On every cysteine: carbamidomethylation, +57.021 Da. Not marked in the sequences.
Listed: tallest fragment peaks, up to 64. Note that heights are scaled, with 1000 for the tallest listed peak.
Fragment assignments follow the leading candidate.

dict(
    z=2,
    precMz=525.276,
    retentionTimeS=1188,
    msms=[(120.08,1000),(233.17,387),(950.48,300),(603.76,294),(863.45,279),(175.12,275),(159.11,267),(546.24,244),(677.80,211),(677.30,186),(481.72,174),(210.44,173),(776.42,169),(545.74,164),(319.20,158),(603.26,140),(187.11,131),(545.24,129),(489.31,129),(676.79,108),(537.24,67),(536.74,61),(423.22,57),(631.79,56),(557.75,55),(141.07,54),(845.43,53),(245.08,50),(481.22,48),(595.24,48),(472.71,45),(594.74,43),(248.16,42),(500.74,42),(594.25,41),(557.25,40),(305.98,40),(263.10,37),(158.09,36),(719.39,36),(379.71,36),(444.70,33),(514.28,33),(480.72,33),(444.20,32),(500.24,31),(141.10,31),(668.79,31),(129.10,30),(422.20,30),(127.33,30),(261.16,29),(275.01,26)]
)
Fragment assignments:
m/z 248.16: y2 +TK
m/z 319.20: y3 +A
m/z 489.31: y5 +GI
m/z 719.39: y7 +TE
m/z 776.42: y8 +G
m/z 863.45: y9 +S
m/z 950.48: y10 +S
m/z 187.11: b2 +VS
m/z 129.10: y1-H2O
m/z 379.71: y8-H2O++
m/z 845.43: y9-H2O
m/z 423.22: y9-H2O++
m/z 159.11: a2
Match: VSSGTEGIATK 0.99
Modified residues: none
Molecular formula: C43H76N12O18
Theoretical neutral mass: 1048.5401 Da
Bond coverage: 7 of 10
Species: Clostridioides difficile

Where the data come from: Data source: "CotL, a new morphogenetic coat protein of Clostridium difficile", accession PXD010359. The sample was sourced from Clostridioides difficile 630. The sample: strain: 630; material: spores; extract: total spore proteins, urea 8 M. Proteins were proteolysed with trypsin. For these measurements the instrument was Q Exactive HF and fragmentation was done by HCD.